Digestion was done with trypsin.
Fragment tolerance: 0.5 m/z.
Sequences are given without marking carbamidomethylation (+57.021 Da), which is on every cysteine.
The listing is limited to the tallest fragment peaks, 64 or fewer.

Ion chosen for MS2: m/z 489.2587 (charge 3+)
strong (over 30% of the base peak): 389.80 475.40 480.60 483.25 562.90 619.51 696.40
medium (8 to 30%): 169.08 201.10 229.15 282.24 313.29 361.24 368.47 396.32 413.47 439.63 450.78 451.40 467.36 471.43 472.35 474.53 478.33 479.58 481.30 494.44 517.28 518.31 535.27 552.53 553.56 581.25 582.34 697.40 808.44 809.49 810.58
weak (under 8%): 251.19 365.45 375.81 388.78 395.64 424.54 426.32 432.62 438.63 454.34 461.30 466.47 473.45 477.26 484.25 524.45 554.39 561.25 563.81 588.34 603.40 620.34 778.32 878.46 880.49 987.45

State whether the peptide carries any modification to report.
No.

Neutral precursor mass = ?
From (m/z − 1.00728) × 3 we get 1464.754 Da.

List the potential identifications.
DLLHPSLEEEKR - confident, 99%

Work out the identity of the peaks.
ion	m/z
a2	201.10
b2	229.15
b7^2	388.78
y10^3	413.47
b4-18	461.30
precursor-18^3	483.25
y8^2	494.44
y4	561.25
y9^2	562.90
b10^2	582.34
y10^2	619.51
y8	987.45